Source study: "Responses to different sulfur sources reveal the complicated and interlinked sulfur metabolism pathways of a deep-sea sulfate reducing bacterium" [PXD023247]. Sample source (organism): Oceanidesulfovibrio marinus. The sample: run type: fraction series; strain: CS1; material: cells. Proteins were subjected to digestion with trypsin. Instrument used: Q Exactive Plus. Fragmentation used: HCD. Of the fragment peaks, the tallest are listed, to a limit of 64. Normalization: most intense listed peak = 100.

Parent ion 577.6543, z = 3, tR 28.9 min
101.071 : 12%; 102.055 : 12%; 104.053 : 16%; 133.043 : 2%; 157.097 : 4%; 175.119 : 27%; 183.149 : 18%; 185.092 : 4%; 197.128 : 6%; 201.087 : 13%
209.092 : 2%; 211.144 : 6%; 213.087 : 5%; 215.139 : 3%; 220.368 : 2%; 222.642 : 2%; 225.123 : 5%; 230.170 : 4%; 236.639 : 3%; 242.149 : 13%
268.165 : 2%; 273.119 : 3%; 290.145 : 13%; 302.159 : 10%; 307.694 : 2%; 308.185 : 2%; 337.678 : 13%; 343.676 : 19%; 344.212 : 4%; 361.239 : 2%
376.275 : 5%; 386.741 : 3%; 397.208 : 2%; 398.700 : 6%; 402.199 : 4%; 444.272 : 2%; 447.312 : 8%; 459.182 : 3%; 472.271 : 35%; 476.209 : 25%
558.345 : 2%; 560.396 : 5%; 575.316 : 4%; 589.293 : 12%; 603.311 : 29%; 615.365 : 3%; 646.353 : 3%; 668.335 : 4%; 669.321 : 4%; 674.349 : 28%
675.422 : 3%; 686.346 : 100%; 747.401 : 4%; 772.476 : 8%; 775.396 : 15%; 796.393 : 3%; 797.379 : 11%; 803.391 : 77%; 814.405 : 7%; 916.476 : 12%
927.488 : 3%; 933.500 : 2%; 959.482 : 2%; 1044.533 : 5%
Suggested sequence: [TMT6plex]-TLNGC[Carbamidomethyl]PSPDIAK[TMT6plex]
How sure: 90%
Modified residues: a TMT 6/10/11-plex tag on the N-terminus, carbamidomethylation on C5 and a TMT 6/10/11-plex tag on K12
Formula: C69[13C]8H129N17[15N]2O23S
Calculated monoisotopic mass: 1729.9439 Da
Precursor mass error: -1.6 ppm
Backbone bonds with an ion: 8 of 11
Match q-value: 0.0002
Taxon: Oceanidesulfovibrio marinus
Neutral mass: 1729.941 Da
Order taken from the database: T1-N3, P6-S7
Peaks accounted for:
101.071 : 12% none; 102.055 : 12% none; 104.053 : 16% none; 133.043 : 2% immonium C(cam); 157.097 : 4% none; 175.119 : 27% none; 183.149 : 18% none; 185.092 : 4% none; 197.128 : 6% none; 201.087 : 13% none
209.092 : 2% none; 211.144 : 6% none; 213.087 : 5% none; 215.139 : 3% none; 220.368 : 2% none; 222.642 : 2% none; 225.123 : 5% none; 230.170 : 4% intact tag; 236.639 : 3% none; 242.149 : 13% none
268.165 : 2% none; 273.119 : 3% none; 290.145 : 13% none; 302.159 : 10% none; 307.694 : 2% none; 308.185 : 2% none; 337.678 : 13% none; 343.676 : 19% none; 344.212 : 4% none; 361.239 : 2% none
376.275 : 5% y1; 386.741 : 3% y5^2; 397.208 : 2% none; 398.700 : 6% none; 402.199 : 4% none; 444.272 : 2% none; 447.312 : 8% y2; 459.182 : 3% none; 472.271 : 35% none; 476.209 : 25% none
558.345 : 2% b3; 560.396 : 5% y3; 575.316 : 4% none; 589.293 : 12% none; 603.311 : 29% none; 615.365 : 3% b4; 646.353 : 3% none; 668.335 : 4% none; 669.321 : 4% none; 674.349 : 28% none
675.422 : 3% y4; 686.346 : 100% none; 747.401 : 4% a5; 772.476 : 8% y5; 775.396 : 15% b5; 796.393 : 3% none; 797.379 : 11% none; 803.391 : 77% none; 814.405 : 7% none; 916.476 : 12% none
927.488 : 3% none; 933.500 : 2% none; 959.482 : 2% b7; 1044.533 : 5% none
Probably mixed in: [TMT6plex]-NQMAELQPIGEDR (3+), giving y1 175.119, y2 290.145, b2 472.271, y4 476.209, y5 589.293, b3 603.311, b4 674.349, y6 686.346, b5 803.391, y7 814.405, b6 916.476, y8 927.488, b7 1044.533